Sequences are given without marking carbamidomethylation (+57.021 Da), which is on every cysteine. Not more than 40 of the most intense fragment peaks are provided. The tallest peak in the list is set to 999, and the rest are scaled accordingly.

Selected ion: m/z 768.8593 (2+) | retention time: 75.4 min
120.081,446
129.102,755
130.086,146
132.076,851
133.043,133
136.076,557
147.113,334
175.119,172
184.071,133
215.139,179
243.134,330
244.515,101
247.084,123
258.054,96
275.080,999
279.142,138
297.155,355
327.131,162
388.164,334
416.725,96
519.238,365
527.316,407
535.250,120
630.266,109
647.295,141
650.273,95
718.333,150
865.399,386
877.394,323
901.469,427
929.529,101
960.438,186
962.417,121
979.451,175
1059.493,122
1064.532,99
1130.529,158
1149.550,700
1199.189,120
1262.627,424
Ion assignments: 147.113 (y1); 519.238 (y4); 647.295 (y5); 718.333 (y6); 865.399 (y7); 979.451 (y8); 1149.550 (y10); 1262.627 (y11); 275.080 (b2); 388.164 (b3); 129.102 (y1-H2O); 130.086 (y1-NH3); 630.266 (y5-NH3); 962.417 (y8-NH3); 258.054 (b2-NH3); 247.084 (a2); 120.081 (imm. F); 133.043 (imm. C(cam))
Sequence: NCIGLNFAQNEEK, probability 0.99
Molecular formula: C64H101N19O23S; Precursor mass error: +0.1 ppm; Backbone bonds with an ion: 8 of 12; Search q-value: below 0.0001; Taxon: Mytilus edulis; Observed mass: 1535.704 Da; Order taken from the database: N1-C2, G4-L5, N10-E12

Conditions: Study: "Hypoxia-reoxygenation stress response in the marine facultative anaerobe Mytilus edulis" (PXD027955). The sample was sourced from Mytilus edulis. Conditions of this sample: material: digestive gland mitochondria; extract: phosphoprotein enrichment; treatment: normoxic control. The proteins underwent trypsin digestion. For these measurements the instrument was Q Exactive.